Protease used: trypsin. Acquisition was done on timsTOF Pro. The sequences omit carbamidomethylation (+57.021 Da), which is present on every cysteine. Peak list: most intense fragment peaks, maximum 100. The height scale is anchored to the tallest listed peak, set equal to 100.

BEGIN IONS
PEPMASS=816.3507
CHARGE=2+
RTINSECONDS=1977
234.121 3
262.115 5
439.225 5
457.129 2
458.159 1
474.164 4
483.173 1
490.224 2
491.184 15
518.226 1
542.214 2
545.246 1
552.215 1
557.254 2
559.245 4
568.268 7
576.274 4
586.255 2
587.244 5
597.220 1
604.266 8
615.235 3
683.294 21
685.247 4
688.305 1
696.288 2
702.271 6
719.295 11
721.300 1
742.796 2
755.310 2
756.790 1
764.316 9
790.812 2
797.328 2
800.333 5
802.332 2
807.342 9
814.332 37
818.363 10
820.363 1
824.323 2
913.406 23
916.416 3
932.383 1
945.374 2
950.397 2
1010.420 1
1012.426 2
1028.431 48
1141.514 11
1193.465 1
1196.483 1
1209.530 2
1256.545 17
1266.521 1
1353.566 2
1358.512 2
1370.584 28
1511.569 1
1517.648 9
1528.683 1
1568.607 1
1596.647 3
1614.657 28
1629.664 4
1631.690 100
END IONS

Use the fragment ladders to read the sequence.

Neutral precursor mass: 1630.687 Da, from m/z 816.3507 at charge 2+.

y ions, from the C-terminus, starting at water plus a proton (19.018):
y? 439.225: +420.207 = residues left unassigned
y? 568.268: +129.043 = E
y? 683.294: +115.026 = D
y? 814.332: +131.038 = M
y? 913.406: +99.074 = V
y? 1028.431: +115.025 = D
y? 1141.514: +113.083 = L/I
y? 1256.545: +115.031 = D
y? 1370.584: +114.039 = N
y? 1517.648: +147.064 = F
Subtracting the last y ion from MH+: 114.05 = N

The b ladder begins at 1.007 (a proton) and is read from the N-terminus:
b2 262.115: +261.108 = possibly F + N (order not shown)
b4 491.184: +229.069 = possibly D + N (order not shown)
b5 604.266: +113.082 = L/I
b6 719.295: +115.029 = D
b7 818.363: +99.068 = V
b? 1193.465: +375.102 = residues left unassigned
From the last b ion to the whole peptide (MH+, less water): 420.22 = residues left unassigned

From these steps alone: NFNDLDVMDE[420.207]. I and L are not distinguished.

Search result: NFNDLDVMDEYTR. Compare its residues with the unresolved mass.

420.207: YTR, 420.212 by calculation
Peptide mass: 1630.693 Da (calculated).

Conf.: 0.99
Peak identities: 1631.690 = precursor; 1028.431 = y8; 814.332 = y6; 1370.584 = y11; 913.406 = y7; 683.294 = y5; 1256.545 = y10; 491.184 = b4; 1141.514 = y9; 719.295 = b6; 818.363 = b7; 807.342 = precursor-H2O²⁺; 1517.648 = y12; 604.266 = b5; 568.268 = y4; 702.271 = b6-NH3; 587.244 = b5-NH3; 439.225 = y3; 262.115 = b2; 474.164 = b4-NH3; 576.274 = a5; 234.121 = a2; 586.255 = b5-H2O; 1353.566 = y11-NH3; 490.224 = int. FNDL; 932.383 = b8-NH3; 1010.420 = y8-H2O; 1193.465 = b10